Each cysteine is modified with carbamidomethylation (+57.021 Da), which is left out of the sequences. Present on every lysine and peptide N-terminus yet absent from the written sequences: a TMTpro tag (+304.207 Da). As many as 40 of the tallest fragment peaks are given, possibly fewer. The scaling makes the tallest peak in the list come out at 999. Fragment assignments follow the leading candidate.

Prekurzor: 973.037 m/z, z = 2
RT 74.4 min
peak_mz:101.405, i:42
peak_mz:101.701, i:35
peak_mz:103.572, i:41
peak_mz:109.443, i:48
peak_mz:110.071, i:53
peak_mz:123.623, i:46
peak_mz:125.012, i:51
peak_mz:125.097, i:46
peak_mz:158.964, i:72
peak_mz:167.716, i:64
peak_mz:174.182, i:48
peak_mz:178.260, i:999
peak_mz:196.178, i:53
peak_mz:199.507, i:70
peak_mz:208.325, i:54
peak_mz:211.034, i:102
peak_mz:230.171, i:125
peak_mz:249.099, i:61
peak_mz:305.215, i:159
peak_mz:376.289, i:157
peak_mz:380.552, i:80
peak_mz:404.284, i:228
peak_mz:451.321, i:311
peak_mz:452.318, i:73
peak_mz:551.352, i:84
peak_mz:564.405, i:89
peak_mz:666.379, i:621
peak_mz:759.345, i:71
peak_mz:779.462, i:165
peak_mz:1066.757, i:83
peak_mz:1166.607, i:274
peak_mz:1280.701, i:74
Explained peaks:
- 451.321: y1 +K
- 564.405: y2 +I
- 1166.607: y7
- 404.284: b1 +V
- 551.352: b2 +F
- 666.379: b3 +D
- 779.462: b4 +I
- 376.289: a1
- 305.215: tag ion
Hits:
* VFDIPSEECIK | confident
Mods: only the fixed ones | Formula: C75[13C]14H143N15[15N]4O26S | Calculated monoisotopic mass: 1944.0523 Da | Share of listed intensity explained: 47% | Backbone bonds with an ion: 6 of 10 | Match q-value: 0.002 | Protein: Translation factor Guf1, mitochondrial (Guf1, Q8C3X4) | Protein positions: 195-205 | Organism: Mus musculus | Precursor neutral mass: 1944.059 Da | Residues whose order the peaks leave open: P5-C9

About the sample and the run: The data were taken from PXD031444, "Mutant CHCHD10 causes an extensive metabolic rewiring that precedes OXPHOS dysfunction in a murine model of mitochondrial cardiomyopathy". The sample was obtained from Mus musculus. The sample: material: heart. The peptides come from proteins digested with trypsin. Data were collected with HCD fragmentation on Orbitrap Fusion Lumos.